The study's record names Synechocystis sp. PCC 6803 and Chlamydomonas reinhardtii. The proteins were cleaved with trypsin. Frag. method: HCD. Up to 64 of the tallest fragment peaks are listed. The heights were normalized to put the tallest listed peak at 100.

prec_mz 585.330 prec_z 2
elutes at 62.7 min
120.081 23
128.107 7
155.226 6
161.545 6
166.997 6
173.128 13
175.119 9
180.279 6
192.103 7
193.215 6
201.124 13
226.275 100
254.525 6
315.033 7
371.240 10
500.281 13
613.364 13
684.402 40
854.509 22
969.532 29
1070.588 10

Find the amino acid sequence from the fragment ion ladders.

The neutral mass calculated from the precursor m/z 585.330 and charge 2+ is 1168.645 Da.

Stepping through the y ions from the C-terminus, beginning from water plus a proton (19.018):
y1 175.119: +156.101 = R
y3 371.240: +196.121 = a gap consistent with P + V
y4 500.281: +129.041 = E
y5 613.364: +113.083 = L/I
y6 684.402: +71.038 = A
y8 854.509: +170.107 = a gap consistent with A + V, or G + L/I
y9 969.532: +115.023 = D
y10 1070.588: +101.056 = T
Beyond the last y ion, up to the whole peptide (MH+): 99.06 = V

What the steps support is VTD<gap 170.107>ALE<gap 196.121>R; they leave the rest open. I and L are not distinguished.

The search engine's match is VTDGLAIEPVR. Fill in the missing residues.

GL weighs 170.106, for the gap of 170.107.
PV weighs 196.121, for the gap of 196.121.
Peptide mass: 1168.645 Da (calculated).

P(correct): 0.99
Labelled peaks: a_2 = 173.13 | y_1 = 175.12 | b_2 = 201.12 | y_3 = 371.24 | y_4 = 500.28 | y_5 = 613.36 | y_6 = 684.40 | y_8 = 854.51 | y_9 = 969.53 | y_10 = 1070.59